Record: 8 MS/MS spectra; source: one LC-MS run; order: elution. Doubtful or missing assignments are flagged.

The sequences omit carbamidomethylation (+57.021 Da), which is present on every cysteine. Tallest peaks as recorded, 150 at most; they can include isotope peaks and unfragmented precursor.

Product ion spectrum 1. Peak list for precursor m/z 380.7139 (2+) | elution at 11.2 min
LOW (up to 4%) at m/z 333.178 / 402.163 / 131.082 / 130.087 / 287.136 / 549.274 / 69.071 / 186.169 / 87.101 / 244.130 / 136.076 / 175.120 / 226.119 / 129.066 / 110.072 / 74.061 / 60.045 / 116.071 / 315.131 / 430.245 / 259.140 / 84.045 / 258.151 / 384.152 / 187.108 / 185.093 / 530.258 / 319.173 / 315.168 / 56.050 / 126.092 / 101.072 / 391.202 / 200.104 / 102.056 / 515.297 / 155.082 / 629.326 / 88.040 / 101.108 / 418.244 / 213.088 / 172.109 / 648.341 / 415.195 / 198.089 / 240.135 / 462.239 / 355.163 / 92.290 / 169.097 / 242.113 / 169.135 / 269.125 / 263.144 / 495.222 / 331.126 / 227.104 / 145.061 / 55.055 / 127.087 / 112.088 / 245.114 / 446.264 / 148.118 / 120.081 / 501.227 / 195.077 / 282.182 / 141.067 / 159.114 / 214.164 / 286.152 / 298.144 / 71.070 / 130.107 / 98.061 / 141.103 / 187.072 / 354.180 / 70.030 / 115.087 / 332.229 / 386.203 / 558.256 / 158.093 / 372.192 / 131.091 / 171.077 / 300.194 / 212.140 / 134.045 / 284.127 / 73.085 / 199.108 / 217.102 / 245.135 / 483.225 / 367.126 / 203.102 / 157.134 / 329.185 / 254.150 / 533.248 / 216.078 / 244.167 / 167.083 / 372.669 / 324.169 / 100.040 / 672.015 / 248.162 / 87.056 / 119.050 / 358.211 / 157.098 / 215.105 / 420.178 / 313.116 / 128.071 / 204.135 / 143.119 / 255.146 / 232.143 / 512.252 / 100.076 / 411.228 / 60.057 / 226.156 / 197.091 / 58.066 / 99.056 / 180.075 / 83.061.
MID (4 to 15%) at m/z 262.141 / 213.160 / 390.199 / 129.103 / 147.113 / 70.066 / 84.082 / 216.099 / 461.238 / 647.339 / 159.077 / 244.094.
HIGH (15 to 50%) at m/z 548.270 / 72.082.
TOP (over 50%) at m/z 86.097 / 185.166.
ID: IVSAGADK
Chance of being right: 0.99
Competing matches: none found
Peak identities:
| m/z | ion |
|---|---|
| 60.045 | Imm-S |
| 72.082 | Imm-V |
| 73.085 | Imm-V isotope |
| 84.082 | Imm-K-NH3 |
| 86.097 | Imm-L/I |
| 87.101 | Imm-L/I isotope |
| 88.040 | Imm-D |
| 101.072 | AG-CO internal |
| 101.108 | Imm-K |
| 129.066 | AG internal |
| 129.103 | y1-H2O |
| 130.087 | y1-NH3 |
| 130.107 | y1-H2O isotope |
| 131.082 | SA-CO internal |
| 131.091 | y1-NH3 isotope |
| 141.067 | SA-H2O internal |
| 147.113 | y1 |
| 148.118 | y1 isotope |
| 159.077 | SA internal |
| 159.114 | VS-CO internal |
| 169.097 | VS-H2O internal |
| 185.166 | a2 |
| 186.169 | a2 isotope |
| 187.072 | AD internal |
| 187.108 | VS internal |
| 198.089 | SAG-H2O internal |
| 200.104 | AGA internal |
| 213.160 | b2 |
| 214.164 | b2 isotope |
| 216.099 | SAG internal |
| 217.102 | SAG internal isotope |
| 244.094 | GAD internal |
| 244.130 | y2-H2O |
| 245.114 | y2-NH3 |
| 245.135 | y2-H2O isotope |
| 262.141 | y2 |
| 263.144 | y2 isotope |
| 282.182 | b3-H2O |
| 287.136 | SAGA internal |
| 300.194 | b3 |
| 315.131 | AGAD internal |
| 315.168 | y3-H2O |
| 333.178 | y3 |
| 372.192 | y4-H2O |
| 390.199 | y4 |
| 391.202 | y4 isotope |
| 461.238 | y5 |
| 462.239 | y5 isotope |
| 530.258 | y6-H2O |
| 548.270 | y6 |
| 549.274 | y6 isotope |
| 629.326 | y7-H2O |
| 647.339 | y7 |
| 648.341 | y7 isotope |

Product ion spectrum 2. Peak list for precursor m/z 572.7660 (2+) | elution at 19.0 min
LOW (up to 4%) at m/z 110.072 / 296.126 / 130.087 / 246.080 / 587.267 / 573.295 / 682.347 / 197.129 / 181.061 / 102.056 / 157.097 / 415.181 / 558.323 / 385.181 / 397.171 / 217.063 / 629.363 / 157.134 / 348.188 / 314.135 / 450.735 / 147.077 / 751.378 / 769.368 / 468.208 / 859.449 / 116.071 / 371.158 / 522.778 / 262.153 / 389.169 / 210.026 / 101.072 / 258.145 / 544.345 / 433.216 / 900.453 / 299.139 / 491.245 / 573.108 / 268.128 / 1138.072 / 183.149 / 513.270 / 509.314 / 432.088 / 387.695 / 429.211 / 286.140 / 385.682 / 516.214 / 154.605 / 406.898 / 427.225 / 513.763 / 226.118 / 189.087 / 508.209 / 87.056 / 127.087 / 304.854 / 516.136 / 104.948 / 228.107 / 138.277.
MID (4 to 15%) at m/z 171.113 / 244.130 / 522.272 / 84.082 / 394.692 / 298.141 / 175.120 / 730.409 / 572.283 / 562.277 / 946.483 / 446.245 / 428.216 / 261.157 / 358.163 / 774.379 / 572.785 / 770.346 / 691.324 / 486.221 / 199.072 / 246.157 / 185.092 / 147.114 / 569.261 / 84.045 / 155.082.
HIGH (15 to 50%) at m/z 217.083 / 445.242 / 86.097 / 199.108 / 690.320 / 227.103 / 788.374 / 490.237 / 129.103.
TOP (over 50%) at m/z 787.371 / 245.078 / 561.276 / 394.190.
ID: DELPEAGGNSR
Chance of being right: 0.99
Competing matches: none found
Peak identities:
| m/z | ion |
|---|---|
| 84.045 | Imm-E-H2O |
| 86.097 | Imm-L/I |
| 87.056 | Imm-N |
| 102.056 | Imm-E |
| 175.120 | y1 |
| 199.108 | PE-CO internal |
| 217.083 | a2 |
| 227.103 | PE internal |
| 228.107 | PE internal isotope |
| 245.078 | b2 |
| 246.080 | b2 isotope |
| 262.153 | y2 |
| 298.141 | PEA internal |
| 358.163 | b3 |
| 385.181 | y8-H2O²⁺ |
| 385.682 | y8-H2O²⁺ isotope |
| 394.190 | y8²⁺ |
| 394.692 | y8²⁺ isotope |
| 433.216 | y4 |
| 450.735 | y9²⁺ |
| 490.237 | y5 |
| 561.276 | y6 |
| 562.277 | y6 isotope |
| 690.320 | y7 |
| 691.324 | y7 isotope |
| 769.368 | y8-H2O |
| 770.346 | y8-NH3 |
| 787.371 | y8 |
| 788.374 | y8 isotope |
| 900.453 | y9 |

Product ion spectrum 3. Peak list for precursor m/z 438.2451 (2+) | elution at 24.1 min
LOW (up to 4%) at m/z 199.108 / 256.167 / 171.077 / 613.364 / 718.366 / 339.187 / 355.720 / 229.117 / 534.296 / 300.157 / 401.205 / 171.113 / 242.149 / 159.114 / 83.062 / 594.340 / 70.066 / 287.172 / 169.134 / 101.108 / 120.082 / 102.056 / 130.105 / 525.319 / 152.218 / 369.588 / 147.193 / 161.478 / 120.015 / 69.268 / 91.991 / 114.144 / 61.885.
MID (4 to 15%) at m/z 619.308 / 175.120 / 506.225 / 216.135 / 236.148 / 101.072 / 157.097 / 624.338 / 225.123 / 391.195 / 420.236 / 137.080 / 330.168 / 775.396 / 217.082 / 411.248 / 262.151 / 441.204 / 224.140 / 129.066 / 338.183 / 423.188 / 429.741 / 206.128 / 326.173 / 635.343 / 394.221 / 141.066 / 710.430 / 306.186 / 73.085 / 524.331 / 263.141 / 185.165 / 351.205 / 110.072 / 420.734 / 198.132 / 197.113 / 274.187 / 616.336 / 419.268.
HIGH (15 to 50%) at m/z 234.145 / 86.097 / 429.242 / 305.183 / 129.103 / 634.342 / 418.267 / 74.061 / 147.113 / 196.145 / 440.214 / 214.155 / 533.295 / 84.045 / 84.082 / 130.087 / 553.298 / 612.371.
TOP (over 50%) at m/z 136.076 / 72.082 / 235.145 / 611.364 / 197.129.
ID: QLTDLASK
Chance of being right: 0.99
Competing matches: none found
Peak identities:
| m/z | ion |
|---|---|
| 74.061 | Imm-T |
| 84.045 | Imm-Q-NH3 |
| 84.082 | Imm-K-NH3 |
| 86.097 | Imm-L/I |
| 101.072 | a1 |
| 101.108 | Imm-K |
| 129.103 | y1-H2O |
| 130.087 | y1-NH3 |
| 130.105 | y1-H2O isotope |
| 147.113 | y1 |
| 214.155 | a2 |
| 216.135 | y2-H2O |
| 224.140 | b2-H2O |
| 225.123 | b2-NH3 |
| 234.145 | y2 |
| 242.149 | b2 |
| 287.172 | y3-H2O |
| 300.157 | DLA internal |
| 305.183 | y3 |
| 306.186 | y3 isotope |
| 326.173 | b3-NH3 |
| 330.168 | LTD internal |
| 401.205 | TDLA internal |
| 418.267 | y4 |
| 419.268 | y4 isotope |
| 429.242 | precursor-H2O²⁺ |
| 429.741 | precursor-H2O²⁺ isotope |
| 440.214 | b4-H2O |
| 441.204 | b4-NH3 |
| 533.295 | y5 |
| 534.296 | y5 isotope |
| 553.298 | b5-H2O |
| 616.336 | y6-H2O |
| 624.338 | b6-H2O |
| 634.342 | y6 |
| 635.343 | y6 isotope |
Probable co-eluting peptide: YVSLHVR, 2+, precursor 437.25. Ions: y1 175.120, b2 263.141, y2 274.187, y3 411.248, y4 524.331, y5 611.364, y6 710.430

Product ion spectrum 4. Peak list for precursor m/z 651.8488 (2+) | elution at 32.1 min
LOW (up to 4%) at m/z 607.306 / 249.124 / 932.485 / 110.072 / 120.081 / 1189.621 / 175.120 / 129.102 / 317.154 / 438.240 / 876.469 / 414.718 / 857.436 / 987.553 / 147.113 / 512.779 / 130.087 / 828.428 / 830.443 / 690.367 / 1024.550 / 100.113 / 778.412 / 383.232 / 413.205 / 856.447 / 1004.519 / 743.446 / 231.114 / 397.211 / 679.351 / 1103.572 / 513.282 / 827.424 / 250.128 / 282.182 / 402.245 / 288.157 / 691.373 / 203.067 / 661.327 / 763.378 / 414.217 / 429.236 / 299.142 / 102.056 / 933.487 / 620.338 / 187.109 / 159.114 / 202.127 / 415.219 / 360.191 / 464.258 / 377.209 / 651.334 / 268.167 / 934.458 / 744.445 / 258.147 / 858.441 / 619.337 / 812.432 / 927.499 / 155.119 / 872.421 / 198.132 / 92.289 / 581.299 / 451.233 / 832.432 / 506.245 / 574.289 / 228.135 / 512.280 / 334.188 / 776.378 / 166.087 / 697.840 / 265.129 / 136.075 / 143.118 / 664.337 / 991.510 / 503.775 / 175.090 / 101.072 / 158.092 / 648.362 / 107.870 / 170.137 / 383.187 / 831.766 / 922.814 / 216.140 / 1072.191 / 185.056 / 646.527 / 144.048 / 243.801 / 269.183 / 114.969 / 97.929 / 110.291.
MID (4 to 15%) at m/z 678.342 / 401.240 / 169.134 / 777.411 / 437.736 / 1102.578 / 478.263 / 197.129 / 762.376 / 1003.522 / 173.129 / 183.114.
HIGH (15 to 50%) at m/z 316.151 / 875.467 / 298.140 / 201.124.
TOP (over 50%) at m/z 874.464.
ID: LSDIPVAETTTR
Chance of being right: 0.99
Competing matches: none found
Peak identities:
| m/z | ion |
|---|---|
| 102.056 | Imm-E |
| 158.092 | y1-NH3 |
| 169.134 | PV-CO internal |
| 170.137 | PV-CO internal isotope |
| 173.129 | a2 |
| 175.120 | y1 |
| 183.114 | b2-H2O |
| 185.056 | SD-H2O internal |
| 197.129 | PV internal |
| 198.132 | PV internal isotope |
| 201.124 | b2 |
| 202.127 | b2 isotope |
| 203.067 | SD internal |
| 268.167 | PVA internal |
| 288.157 | a3 |
| 298.140 | b3-H2O |
| 299.142 | b3-H2O isotope |
| 316.151 | b3 |
| 317.154 | b3 isotope |
| 360.191 | y3-NH3 |
| 397.211 | PVAE internal |
| 401.240 | a4 |
| 402.245 | a4 isotope |
| 413.205 | SDIP internal |
| 429.236 | b4 |
| 437.736 | y8²⁺ |
| 438.240 | y8²⁺ isotope |
| 478.263 | y4 |
| 607.306 | y5 |
| 678.342 | y6 |
| 679.351 | y6 isotope |
| 777.411 | y7 |
| 778.412 | y7 isotope |
| 856.447 | y8-H2O |
| 857.436 | y8-NH3 |
| 858.441 | y8-NH3 isotope |
| 874.464 | y8 |
| 875.467 | y8 isotope |
| 876.469 | y8 2nd isotope |
| 987.553 | y9 |
| 1102.578 | y10 |
| 1103.572 | y10 isotope |

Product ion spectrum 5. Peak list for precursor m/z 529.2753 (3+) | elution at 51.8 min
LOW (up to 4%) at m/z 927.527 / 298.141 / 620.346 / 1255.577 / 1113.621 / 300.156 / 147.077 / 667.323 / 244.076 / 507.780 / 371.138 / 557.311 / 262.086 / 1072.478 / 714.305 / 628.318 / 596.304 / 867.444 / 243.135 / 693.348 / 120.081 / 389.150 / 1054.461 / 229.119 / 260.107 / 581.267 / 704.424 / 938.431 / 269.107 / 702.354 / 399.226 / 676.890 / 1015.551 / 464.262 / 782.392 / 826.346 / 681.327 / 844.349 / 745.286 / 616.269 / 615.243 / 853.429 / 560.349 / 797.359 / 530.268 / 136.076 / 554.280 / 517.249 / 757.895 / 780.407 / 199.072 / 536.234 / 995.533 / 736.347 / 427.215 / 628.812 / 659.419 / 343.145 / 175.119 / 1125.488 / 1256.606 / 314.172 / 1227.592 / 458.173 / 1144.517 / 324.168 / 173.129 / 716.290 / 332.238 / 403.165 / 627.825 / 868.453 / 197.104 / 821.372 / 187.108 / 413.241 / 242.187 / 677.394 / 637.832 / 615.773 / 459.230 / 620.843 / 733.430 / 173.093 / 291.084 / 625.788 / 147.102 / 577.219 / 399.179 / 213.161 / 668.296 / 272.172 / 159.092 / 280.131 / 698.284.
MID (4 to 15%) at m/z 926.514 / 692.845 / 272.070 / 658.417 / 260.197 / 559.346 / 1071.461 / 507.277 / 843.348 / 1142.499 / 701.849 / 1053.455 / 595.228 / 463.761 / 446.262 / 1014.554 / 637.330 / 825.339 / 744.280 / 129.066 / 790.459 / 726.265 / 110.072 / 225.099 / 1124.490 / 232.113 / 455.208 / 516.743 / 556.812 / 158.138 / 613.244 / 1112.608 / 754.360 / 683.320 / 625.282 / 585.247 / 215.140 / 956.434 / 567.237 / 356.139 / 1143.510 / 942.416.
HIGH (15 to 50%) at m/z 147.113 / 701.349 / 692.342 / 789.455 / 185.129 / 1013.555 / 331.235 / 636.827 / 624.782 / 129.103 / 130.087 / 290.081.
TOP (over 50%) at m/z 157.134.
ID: AIECVSHMVLDALK
Chance of being right: 0.99
Competing matches: none found
Peak identities:
| m/z | ion |
|---|---|
| 110.072 | Imm-H |
| 129.103 | y1-H2O |
| 130.087 | y1-NH3 |
| 147.113 | y1 |
| 157.134 | a2 |
| 158.138 | a2 isotope |
| 185.129 | b2 |
| 187.108 | VS internal |
| 197.104 | SH-CO internal |
| 213.161 | VL internal |
| 215.140 | IE-CO internal |
| 225.099 | SH internal |
| 229.119 | LD internal |
| 232.113 | CV-CO internal |
| 242.187 | y2-H2O |
| 243.135 | IE internal |
| 260.107 | CV internal |
| 260.197 | y2 |
| 262.086 | EC-CO internal |
| 269.107 | HM internal |
| 272.070 | EC-H2O internal |
| 290.081 | EC internal |
| 291.084 | EC internal isotope |
| 300.156 | LDA internal |
| 314.172 | b3 |
| 324.168 | VSH internal |
| 331.235 | y3 |
| 332.238 | y3 isotope |
| 356.139 | SHM internal |
| 371.138 | ECV-H2O internal |
| 389.150 | ECV internal |
| 399.226 | VLDA internal |
| 403.165 | IEC internal |
| 413.241 | LDAL internal |
| 446.262 | y4 |
| 455.208 | VSHM internal |
| 459.230 | MVLD internal |
| 463.761 | y8²⁺ |
| 464.262 | y8²⁺ isotope |
| 507.277 | y9²⁺ |
| 507.780 | y9²⁺ isotope |
| 556.812 | y10²⁺ |
| 557.311 | y10²⁺ isotope |
| 559.346 | y5 |
| 560.349 | y5 isotope |
| 627.825 | y11-H2O²⁺ |
| 628.318 | y11-NH3²⁺ |
| 636.827 | y11²⁺ |
| 637.330 | y11²⁺ isotope |
| 637.832 | y11²⁺ 2nd isotope |
| 658.417 | y6 |
| 659.419 | y6 isotope |
| 692.342 | y12-H2O²⁺ |
| 692.845 | y12-H2O²⁺ isotope |
| 693.348 | y12-H2O²⁺ 2nd isotope |
| 701.349 | y12²⁺ |
| 701.849 | y12²⁺ isotope |
| 702.354 | y12²⁺ 2nd isotope |
| 757.895 | y13²⁺ |
| 789.455 | y7 |
| 790.459 | y7 isotope |
| 797.359 | b7 |
| 926.514 | y8 |
| 995.533 | y9-H2O |
| 1013.555 | y9 |
| 1014.554 | y9 isotope |
| 1015.551 | y9 2nd isotope |
| 1112.608 | y10 |
| 1113.621 | y10 isotope |
| 1227.592 | a11 |
| 1255.577 | b11 |

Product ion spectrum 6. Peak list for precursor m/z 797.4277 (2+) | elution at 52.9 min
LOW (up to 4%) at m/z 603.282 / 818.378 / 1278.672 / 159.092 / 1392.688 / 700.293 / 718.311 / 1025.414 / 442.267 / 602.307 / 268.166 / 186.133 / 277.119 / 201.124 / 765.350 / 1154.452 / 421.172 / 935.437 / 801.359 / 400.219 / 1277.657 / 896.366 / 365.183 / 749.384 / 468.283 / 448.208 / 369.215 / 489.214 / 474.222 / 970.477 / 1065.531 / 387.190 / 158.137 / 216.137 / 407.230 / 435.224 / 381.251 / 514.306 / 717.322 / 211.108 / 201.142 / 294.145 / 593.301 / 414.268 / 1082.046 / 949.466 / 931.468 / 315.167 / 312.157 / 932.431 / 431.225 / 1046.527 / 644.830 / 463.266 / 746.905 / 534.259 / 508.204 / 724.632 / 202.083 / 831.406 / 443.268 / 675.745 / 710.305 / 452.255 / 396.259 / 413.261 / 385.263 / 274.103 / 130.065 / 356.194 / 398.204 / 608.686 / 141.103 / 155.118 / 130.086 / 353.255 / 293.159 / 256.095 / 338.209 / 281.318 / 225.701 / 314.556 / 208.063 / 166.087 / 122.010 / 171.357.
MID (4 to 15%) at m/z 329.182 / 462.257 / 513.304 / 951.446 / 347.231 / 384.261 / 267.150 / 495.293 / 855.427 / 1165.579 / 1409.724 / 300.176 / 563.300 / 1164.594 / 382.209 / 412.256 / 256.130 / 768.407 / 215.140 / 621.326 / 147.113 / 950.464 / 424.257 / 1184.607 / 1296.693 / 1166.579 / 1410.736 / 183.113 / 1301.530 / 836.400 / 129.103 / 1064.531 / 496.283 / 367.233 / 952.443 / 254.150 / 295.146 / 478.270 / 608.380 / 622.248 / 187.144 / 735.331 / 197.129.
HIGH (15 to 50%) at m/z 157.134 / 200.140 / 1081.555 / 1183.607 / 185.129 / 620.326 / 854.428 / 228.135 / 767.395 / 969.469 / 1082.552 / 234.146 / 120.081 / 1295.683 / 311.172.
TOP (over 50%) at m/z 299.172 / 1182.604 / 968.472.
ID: AINITLNSFGTDLSK
Chance of being right: 0.99
Competing matches: none found
Peak identities:
| m/z | ion |
|---|---|
| 120.081 | Imm-F |
| 129.103 | y1-H2O |
| 130.086 | y1-NH3 |
| 147.113 | y1 |
| 157.134 | a2 |
| 158.137 | a2 isotope |
| 183.113 | LS-H2O internal |
| 185.129 | b2 |
| 186.133 | b2 isotope |
| 187.144 | IT-CO internal |
| 197.129 | IT-H2O internal |
| 200.140 | IN-CO internal |
| 201.124 | LS internal |
| 201.142 | IN-CO internal isotope |
| 202.083 | NS internal |
| 215.140 | IT internal |
| 216.137 | y2-H2O |
| 228.135 | IN internal |
| 234.146 | y2 |
| 256.095 | GTD-H2O internal |
| 274.103 | GTD internal |
| 299.172 | b3 |
| 300.176 | b3 isotope |
| 311.172 | NIT-H2O internal |
| 315.167 | LNS internal |
| 329.182 | NIT internal |
| 347.231 | y3 |
| 384.261 | a4 |
| 385.263 | a4 isotope |
| 387.190 | GTDL internal |
| 412.256 | b4 |
| 413.261 | b4 isotope |
| 421.172 | FGTD internal |
| 442.267 | INIT internal |
| 443.268 | INIT internal isotope |
| 462.257 | y4 |
| 495.293 | b5-H2O |
| 496.283 | b5-NH3 |
| 513.304 | b5 |
| 514.306 | b5 isotope |
| 563.300 | y5 |
| 608.380 | b6-H2O |
| 620.326 | y6 |
| 621.326 | y6 isotope |
| 749.384 | y7-H2O |
| 767.395 | y7 |
| 854.428 | y8 |
| 855.427 | y8 isotope |
| 950.464 | y9-H2O |
| 951.446 | y9-NH3 |
| 952.443 | y9-NH3 isotope |
| 968.472 | y9 |
| 969.469 | y9 isotope |
| 970.477 | y9 2nd isotope |
| 1064.531 | y10-NH3 |
| 1065.531 | y10-NH3 isotope |
| 1081.555 | y10 |
| 1082.552 | y10 isotope |
| 1164.594 | y11-H2O |
| 1165.579 | y11-NH3 |
| 1166.579 | y11-NH3 isotope |
| 1182.604 | y11 |
| 1183.607 | y11 isotope |
| 1184.607 | y11 2nd isotope |
| 1278.672 | y12-NH3 |
| 1295.683 | y12 |
| 1296.693 | y12 isotope |
| 1409.724 | y13 |
| 1410.736 | y13 isotope |
Probable co-eluting peptide: FFFEEDAFDDEGK, 2+, precursor 798.33. Ions: b2 295.146, y4 448.208, y6 710.305, y8 896.366, y9 1025.414, y10 1154.452

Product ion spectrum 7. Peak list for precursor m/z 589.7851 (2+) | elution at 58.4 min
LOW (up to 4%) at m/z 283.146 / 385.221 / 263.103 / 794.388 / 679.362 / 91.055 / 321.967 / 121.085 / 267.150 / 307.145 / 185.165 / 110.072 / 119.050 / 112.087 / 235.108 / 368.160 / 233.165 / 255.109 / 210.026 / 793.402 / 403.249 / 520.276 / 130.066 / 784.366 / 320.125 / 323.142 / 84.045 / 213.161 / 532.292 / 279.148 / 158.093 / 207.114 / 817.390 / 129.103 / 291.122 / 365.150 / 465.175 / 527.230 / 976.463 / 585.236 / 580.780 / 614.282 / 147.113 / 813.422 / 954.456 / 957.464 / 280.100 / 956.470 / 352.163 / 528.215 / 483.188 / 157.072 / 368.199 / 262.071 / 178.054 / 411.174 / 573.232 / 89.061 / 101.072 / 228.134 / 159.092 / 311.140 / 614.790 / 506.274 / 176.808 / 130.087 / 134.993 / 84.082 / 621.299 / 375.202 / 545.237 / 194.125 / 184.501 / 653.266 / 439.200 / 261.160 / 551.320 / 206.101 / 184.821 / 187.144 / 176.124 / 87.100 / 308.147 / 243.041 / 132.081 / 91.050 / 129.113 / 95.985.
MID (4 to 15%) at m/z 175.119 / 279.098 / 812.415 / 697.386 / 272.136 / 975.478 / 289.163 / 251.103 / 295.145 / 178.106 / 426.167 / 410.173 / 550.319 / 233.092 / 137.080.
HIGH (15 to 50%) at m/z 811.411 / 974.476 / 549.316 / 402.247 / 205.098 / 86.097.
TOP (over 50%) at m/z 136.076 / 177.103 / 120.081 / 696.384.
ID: GFYDFFINR
Chance of being right: 0.99
Competing matches: none found
Peak identities:
| m/z | ion |
|---|---|
| 86.097 | Imm-L/I |
| 87.100 | Imm-L/I isotope |
| 112.087 | Imm-R-NH3 |
| 120.081 | Imm-F |
| 121.085 | Imm-F isotope |
| 129.113 | Imm-R |
| 136.076 | Imm-Y |
| 137.080 | Imm-Y isotope |
| 158.093 | y1-NH3 |
| 175.119 | y1 |
| 176.124 | y1 isotope |
| 177.103 | a2 |
| 178.106 | a2 isotope |
| 205.098 | b2 |
| 206.101 | b2 isotope |
| 228.134 | IN internal |
| 233.165 | FI-CO internal |
| 235.108 | DF-CO internal |
| 251.103 | YD-CO internal |
| 261.160 | FI internal |
| 263.103 | DF internal |
| 267.150 | FF-CO internal |
| 272.136 | y2-NH3 |
| 279.098 | YD internal |
| 280.100 | YD internal isotope |
| 283.146 | FY-CO internal |
| 289.163 | y2 |
| 295.145 | FF internal |
| 311.140 | FY internal |
| 368.160 | b3 |
| 375.202 | FIN internal |
| 385.221 | y3-NH3 |
| 402.247 | y3 |
| 403.249 | y3 isotope |
| 410.173 | DFF internal |
| 411.174 | DFF internal isotope |
| 426.167 | FYD internal |
| 465.175 | b4-H2O |
| 483.188 | b4 |
| 532.292 | y4-NH3 |
| 549.316 | y4 |
| 550.319 | y4 isotope |
| 551.320 | y4 2nd isotope |
| 573.232 | FYDF internal |
| 580.780 | precursor-H2O²⁺ |
| 679.362 | y5-NH3 |
| 696.384 | y5 |
| 697.386 | y5 isotope |
| 793.402 | y6-H2O |
| 794.388 | y6-NH3 |
| 811.411 | y6 |
| 812.415 | y6 isotope |
| 813.422 | y6 2nd isotope |
| 956.470 | y7-H2O |
| 974.476 | y7 |
| 975.478 | y7 isotope |

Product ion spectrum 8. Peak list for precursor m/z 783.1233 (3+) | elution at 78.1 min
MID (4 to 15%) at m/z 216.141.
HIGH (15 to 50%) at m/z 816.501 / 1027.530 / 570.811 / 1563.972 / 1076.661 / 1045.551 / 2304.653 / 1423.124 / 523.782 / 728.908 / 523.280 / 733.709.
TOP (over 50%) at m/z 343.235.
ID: AQAGLKGGFQSIIFLAAFAIPVK
Chance of being right: 0.60
Competing matches: none found
Peak identities:
| m/z | ion |
|---|---|
| 343.235 | y3 |
| 523.280 | b11²⁺ |
| 523.782 | b11²⁺ isotope |
| 570.811 | b12-H2O²⁺ |
| 816.501 | y8 |
| 1027.530 | b11-H2O |
| 1045.551 | b11 |
| 1076.661 | y10 |

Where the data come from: Source organism: Fusarium graminearum. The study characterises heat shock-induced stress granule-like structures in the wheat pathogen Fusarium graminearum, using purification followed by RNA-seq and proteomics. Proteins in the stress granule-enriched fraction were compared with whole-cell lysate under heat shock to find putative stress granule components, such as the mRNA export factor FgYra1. Conditions of this sample: extract: stress granule-enriched fraction. Proteolytic enzyme: trypsin. Data acquired on Q Exactive.